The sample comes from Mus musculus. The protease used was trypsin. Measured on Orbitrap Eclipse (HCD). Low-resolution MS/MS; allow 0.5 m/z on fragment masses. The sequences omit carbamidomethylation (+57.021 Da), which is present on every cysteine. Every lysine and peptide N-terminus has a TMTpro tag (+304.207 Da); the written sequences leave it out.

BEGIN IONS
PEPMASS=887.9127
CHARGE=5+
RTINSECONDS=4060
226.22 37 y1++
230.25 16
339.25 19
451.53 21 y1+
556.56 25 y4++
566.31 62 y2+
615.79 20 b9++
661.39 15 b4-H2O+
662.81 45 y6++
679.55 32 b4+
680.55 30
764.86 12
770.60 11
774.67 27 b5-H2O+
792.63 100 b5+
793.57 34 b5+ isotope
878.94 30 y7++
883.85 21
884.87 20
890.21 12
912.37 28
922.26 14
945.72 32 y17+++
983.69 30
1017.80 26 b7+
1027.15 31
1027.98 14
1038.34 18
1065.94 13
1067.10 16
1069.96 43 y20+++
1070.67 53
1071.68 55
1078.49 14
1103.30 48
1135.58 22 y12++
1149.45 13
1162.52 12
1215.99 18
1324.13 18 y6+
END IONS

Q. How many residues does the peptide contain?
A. Peptide length = 29 residues.

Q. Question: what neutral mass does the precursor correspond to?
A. 4434.527 Da, from (m/z − 1.00728) × 5.

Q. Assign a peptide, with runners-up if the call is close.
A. {"EASSLPQLVEMIADHQIETGLLKPDLKDK": 0.99}

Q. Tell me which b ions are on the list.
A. b4, b5, b7 and b9.